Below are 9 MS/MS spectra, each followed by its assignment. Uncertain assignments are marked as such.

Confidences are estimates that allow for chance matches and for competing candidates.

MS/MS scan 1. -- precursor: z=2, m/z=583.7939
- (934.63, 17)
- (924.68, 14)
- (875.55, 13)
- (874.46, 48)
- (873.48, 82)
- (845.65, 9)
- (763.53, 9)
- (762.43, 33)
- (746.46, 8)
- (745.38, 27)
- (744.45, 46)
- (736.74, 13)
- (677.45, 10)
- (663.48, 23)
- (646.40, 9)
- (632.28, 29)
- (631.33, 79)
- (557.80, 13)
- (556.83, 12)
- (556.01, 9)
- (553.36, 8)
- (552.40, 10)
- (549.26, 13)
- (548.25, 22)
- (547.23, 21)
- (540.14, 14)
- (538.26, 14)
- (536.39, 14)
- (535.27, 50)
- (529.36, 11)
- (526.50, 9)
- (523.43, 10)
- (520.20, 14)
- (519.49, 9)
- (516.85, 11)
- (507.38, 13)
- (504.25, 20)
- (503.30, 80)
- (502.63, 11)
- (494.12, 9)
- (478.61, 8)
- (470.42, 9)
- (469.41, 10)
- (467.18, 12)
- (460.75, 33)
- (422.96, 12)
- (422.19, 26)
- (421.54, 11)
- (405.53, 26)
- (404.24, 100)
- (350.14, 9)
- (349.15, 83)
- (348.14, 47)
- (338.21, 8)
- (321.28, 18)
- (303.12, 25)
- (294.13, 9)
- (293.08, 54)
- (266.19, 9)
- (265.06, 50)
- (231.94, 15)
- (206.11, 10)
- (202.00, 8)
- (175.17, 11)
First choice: MC[+57.0215]ENKISKR picked at isotope +1 (prob. 98%)
Modifications: carbamidomethylation on C2
Order not fixed by the main ion series: M1-C2, E3-N4, I6-S7
Peak labels: y1 (175.17); y2 (303.12); y4 (503.30); y5 (631.33); y7 (874.46); b4 (535.27); y4 M+1 (504.25); b4 M+1 (536.39); y5 M+1 (632.28); y7 M+1 (875.55)

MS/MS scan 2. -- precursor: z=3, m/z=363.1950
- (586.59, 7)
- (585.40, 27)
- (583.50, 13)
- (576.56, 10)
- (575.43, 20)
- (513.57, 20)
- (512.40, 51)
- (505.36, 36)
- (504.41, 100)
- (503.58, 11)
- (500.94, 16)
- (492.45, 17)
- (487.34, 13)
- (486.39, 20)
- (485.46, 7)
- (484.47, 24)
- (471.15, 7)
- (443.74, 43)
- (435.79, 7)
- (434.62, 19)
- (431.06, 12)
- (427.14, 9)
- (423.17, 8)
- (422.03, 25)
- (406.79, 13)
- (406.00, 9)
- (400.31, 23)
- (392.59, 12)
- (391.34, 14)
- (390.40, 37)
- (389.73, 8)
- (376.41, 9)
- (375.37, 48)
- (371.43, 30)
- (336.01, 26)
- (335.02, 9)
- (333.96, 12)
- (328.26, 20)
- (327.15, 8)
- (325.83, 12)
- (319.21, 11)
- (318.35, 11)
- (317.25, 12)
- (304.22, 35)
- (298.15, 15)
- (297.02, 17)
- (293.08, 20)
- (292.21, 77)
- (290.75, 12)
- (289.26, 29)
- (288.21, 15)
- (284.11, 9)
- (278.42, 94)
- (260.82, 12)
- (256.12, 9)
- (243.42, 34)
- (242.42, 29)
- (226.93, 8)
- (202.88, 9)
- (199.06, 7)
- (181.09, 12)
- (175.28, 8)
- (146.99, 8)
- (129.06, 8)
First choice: LM[+15.9949]PKPEEAR picked at isotope +1 (prob. 75%)
Peak labels: y1 (175.28); y3 (375.37); y4 (504.41); b4 (486.39); b5 (583.50); b5^2 (292.21); y3 M+1 (376.41); y4 M+1 (505.36)

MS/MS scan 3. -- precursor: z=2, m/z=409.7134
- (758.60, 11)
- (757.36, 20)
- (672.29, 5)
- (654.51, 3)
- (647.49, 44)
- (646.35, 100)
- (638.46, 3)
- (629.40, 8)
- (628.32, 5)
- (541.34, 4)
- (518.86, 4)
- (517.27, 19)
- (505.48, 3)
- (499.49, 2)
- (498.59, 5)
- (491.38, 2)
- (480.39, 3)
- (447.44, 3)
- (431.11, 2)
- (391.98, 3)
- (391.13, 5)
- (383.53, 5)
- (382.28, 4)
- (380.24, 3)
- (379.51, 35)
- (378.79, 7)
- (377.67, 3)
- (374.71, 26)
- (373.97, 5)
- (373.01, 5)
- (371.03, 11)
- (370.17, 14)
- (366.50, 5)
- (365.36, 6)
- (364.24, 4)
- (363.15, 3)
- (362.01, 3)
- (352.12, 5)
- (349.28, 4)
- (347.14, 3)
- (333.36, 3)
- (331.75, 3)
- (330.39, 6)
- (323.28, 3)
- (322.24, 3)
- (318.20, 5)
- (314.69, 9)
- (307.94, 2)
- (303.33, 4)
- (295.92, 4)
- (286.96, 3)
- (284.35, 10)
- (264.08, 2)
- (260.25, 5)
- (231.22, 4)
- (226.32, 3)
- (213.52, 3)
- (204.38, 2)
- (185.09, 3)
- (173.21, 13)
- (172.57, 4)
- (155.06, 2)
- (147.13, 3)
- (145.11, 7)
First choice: no peptide assigned

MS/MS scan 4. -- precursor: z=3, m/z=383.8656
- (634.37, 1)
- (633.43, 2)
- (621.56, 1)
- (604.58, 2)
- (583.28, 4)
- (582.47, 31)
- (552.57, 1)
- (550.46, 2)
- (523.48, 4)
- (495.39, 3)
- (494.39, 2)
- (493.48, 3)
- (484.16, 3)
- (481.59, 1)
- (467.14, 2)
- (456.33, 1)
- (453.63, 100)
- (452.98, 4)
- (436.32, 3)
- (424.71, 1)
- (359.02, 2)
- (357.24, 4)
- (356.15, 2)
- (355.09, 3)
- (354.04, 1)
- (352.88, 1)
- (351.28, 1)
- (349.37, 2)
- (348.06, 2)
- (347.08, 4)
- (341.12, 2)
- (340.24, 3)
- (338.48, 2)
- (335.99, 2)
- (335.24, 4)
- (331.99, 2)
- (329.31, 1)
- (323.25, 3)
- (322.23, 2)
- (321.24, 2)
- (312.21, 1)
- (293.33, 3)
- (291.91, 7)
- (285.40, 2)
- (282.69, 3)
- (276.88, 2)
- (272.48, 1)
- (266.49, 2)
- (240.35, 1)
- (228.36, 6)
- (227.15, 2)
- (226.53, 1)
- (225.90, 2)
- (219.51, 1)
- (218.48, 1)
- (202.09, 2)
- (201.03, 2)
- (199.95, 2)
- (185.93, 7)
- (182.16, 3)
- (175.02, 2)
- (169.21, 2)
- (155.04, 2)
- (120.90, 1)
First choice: YRFTIFM[+15.9949]R (prob. 95%)
Modifications: oxidation on M7
Mass error: -4.4 ppm
Order not fixed by the main ion series: Y1-T4, I5-M7
Peak labels: y1 (175.02); y4 (582.47); y4 M+1 (583.28)

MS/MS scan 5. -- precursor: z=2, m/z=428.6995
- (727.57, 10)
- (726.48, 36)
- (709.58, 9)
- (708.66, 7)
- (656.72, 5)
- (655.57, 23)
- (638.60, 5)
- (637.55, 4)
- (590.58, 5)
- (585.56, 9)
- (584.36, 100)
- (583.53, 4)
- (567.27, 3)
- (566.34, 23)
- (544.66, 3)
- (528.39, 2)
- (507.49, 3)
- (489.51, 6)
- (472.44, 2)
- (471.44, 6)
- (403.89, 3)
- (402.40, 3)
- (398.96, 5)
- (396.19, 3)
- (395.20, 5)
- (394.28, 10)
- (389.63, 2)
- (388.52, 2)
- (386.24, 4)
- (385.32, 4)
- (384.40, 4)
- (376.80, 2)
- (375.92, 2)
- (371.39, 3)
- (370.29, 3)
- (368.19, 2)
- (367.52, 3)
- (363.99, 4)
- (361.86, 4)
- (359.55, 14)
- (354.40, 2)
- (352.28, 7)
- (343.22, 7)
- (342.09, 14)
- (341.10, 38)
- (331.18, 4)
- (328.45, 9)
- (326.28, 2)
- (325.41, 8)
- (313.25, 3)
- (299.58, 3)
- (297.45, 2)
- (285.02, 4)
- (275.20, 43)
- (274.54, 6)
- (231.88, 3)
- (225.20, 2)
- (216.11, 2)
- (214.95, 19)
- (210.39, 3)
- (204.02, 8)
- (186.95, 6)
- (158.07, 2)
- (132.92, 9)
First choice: unidentified

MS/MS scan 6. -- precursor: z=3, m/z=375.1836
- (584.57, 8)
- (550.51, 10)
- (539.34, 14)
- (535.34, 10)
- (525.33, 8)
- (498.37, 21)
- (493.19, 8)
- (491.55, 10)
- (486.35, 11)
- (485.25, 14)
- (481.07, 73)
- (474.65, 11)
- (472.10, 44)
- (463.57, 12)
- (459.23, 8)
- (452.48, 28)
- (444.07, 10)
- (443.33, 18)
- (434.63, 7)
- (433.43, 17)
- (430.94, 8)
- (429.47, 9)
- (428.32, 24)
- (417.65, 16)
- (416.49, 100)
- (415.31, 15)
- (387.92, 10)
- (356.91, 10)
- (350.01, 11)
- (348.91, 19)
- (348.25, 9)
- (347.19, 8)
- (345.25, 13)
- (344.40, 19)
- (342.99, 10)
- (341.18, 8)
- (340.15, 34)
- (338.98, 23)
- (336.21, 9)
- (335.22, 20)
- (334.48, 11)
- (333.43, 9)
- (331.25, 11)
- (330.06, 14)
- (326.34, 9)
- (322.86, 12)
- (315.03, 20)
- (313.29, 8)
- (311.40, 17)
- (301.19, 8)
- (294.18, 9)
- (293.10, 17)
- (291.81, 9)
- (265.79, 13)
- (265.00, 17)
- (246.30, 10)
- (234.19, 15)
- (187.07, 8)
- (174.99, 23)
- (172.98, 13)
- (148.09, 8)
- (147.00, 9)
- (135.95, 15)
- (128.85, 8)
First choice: C[+57.0215]K[+42.0106]DM[+15.9949]NIRK picked at isotope +1 (prob. 60%); or [+42.0106]-C[+57.0215]KDM[+15.9949]NIRK picked at isotope +1 (prob. 30%); or C[+57.0215]KDM[+15.9949]NIRK[+42.0106] picked at isotope +1 (prob. 5%)
Localization is not certain.
Peak labels, assuming the first: y1 (147.00); y3 (416.49); y3 M+1 (417.65)

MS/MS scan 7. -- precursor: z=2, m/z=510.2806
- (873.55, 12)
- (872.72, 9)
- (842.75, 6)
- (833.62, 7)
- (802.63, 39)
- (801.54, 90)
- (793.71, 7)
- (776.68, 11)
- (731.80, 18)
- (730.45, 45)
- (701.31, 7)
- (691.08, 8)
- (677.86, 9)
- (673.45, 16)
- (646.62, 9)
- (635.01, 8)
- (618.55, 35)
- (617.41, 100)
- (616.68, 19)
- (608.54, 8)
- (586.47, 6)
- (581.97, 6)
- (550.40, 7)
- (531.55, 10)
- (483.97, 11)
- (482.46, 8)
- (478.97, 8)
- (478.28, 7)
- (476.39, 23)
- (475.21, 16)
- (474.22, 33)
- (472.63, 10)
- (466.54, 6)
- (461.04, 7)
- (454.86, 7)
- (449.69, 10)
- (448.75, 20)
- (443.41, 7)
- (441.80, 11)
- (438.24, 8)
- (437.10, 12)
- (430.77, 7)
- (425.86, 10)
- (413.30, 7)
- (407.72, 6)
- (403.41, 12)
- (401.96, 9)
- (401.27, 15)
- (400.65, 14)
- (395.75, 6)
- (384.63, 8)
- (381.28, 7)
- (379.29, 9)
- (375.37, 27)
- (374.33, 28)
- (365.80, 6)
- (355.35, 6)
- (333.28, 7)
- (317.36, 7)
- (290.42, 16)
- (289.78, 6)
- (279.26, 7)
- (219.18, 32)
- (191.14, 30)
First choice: M[+15.9949]AALASKLAQ (prob. 99%)
Modifications: oxidation on M1
Mass error: -1.4 ppm
Order not fixed by the main ion series: S6-A9
Peak labels: y6 (617.41); y7 (730.45); y7^2 (365.80); y8 (801.54); y8^2 (401.27); y9 (872.72); b2 (219.18); b3 (290.42); b4 (403.41); b5 (474.22); b9 (873.55); a2 (191.14); y6 M+1 (618.55); y8 M+1 (802.63)

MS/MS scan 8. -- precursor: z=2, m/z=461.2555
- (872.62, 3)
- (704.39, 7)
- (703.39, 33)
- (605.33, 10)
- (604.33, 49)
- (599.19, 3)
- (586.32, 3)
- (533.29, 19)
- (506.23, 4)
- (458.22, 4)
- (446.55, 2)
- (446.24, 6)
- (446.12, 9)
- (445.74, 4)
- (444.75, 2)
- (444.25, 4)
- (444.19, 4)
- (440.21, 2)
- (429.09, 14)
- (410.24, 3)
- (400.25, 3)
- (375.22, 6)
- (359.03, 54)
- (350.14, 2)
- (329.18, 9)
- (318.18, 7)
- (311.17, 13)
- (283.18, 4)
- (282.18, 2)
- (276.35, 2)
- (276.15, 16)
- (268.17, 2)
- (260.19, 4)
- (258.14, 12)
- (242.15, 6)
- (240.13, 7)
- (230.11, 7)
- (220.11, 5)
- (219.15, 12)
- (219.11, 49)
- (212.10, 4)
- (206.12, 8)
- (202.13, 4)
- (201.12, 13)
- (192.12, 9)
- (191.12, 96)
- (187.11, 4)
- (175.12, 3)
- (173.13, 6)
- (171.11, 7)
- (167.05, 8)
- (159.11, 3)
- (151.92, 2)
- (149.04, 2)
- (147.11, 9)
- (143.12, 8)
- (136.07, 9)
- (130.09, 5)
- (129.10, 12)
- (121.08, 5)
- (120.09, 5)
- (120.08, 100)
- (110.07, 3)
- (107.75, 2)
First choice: K[+42.0106]M[+15.9949]ASSVLK (prob. 98%)
Modifications: acetylation on K1 and oxidation on M2
Mass error: -4.0 ppm
Order not fixed by the main ion series: K1-M2, S5-V6
Peak labels: y1 (147.11); y2 (260.19); y4 (446.12); y5 (533.29); y6 (604.33); b2 (318.18); y1-18 (129.10); y2-18 (242.15); y5-18^2 (258.14); y6-18 (586.32); b4-18 (458.22); a1 (143.12); y6 M+1 (605.33)

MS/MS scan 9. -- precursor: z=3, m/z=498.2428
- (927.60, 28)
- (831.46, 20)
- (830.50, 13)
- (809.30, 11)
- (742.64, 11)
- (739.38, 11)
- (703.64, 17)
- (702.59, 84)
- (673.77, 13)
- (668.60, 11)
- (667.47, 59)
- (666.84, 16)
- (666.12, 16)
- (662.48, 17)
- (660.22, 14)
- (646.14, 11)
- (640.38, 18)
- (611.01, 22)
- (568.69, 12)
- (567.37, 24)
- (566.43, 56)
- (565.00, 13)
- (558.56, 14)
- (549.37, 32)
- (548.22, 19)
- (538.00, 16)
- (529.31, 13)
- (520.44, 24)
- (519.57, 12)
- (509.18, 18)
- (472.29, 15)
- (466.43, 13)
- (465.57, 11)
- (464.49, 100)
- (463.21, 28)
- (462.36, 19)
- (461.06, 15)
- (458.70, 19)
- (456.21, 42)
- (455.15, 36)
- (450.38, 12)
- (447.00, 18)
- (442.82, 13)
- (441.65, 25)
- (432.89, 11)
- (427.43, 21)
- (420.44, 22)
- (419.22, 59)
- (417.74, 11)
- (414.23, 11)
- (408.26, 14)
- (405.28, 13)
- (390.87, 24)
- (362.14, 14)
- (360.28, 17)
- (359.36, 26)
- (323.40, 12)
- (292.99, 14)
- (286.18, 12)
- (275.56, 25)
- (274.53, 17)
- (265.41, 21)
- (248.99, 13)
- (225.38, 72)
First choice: unidentified

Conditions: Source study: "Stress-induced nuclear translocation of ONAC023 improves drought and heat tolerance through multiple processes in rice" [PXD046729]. The analysed material came from Oryza sativa. Seedlings crosslinked with EGS and formaldehyde, proteins extracted and immunoprecipitated with anti-FLAG magnetic beads, eluted, briefly run on SDS-PAGE, in-gel trypsin digestion; LC-MS/MS on Orbitrap Velos Pro. Spectrometer: LTQ Orbitrap Velos. Fragment m/z values are accurate only to about 0.5.